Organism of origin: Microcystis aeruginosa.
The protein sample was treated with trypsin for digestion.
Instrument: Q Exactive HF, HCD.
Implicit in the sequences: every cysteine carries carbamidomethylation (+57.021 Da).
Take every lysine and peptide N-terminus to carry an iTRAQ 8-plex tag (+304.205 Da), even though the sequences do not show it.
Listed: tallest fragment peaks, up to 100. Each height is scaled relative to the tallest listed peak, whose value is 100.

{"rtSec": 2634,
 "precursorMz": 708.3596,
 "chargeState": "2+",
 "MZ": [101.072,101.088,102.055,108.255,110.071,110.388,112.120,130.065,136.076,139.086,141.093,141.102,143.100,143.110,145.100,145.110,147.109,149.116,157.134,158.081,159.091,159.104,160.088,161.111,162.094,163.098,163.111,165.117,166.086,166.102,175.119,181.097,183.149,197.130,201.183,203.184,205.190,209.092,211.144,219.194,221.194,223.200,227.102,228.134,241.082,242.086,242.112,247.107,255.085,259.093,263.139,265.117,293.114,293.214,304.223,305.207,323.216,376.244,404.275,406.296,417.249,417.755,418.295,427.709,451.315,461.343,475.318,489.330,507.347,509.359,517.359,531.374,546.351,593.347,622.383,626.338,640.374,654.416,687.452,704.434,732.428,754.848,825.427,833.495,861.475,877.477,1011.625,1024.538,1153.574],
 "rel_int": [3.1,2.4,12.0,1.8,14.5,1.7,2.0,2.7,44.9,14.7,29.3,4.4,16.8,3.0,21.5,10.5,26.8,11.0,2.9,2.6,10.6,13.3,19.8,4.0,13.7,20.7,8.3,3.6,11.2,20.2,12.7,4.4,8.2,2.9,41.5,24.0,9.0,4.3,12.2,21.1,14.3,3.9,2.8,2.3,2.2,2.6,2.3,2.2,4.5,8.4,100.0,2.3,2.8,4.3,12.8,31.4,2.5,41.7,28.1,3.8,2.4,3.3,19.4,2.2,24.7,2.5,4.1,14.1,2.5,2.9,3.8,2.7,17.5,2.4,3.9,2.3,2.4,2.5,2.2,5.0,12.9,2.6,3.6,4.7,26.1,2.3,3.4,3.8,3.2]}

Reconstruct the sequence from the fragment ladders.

In neutral form, the 2+ precursor at m/z 708.3596 has a mass of 1414.705 Da.

b series from the N-terminal end, starting value H+ (1.007):
b1 376.244: +375.237 = A with the terminal +304.21
b2 489.330: +113.086 = L/I
b3 546.351: +57.021 = G
b4 732.428: +186.077 = W
b5 861.475: +129.047 = E
b6 1024.538: +163.063 = Y
b7 1153.574: +129.036 = E
Subtracting water and the last b ion from MH+: 244.13 = a mass that would fit F + P, or L/I + M

Result: ALGWEYE<244.13>, incomplete where a mass is shown. I and L are not distinguished.

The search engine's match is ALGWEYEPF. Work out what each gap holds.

The gap of 244.13 is PF, calculated 244.121.
The whole peptide comes to 1414.708 Da, against 1414.705 measured.

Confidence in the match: 0.99
Peak annotations:
* 102.055 = imm(E)
* 136.076 = imm(Y)
* 159.091 = imm(W)
* 166.086 = y1
* 263.139 = y2
* 376.244 = b1
* 461.343 = a2
* 489.330 = b2
* 546.351 = b3
* 704.434 = a4
* 732.428 = b4
* 861.475 = b5
* 1024.538 = b6
* 1153.574 = b7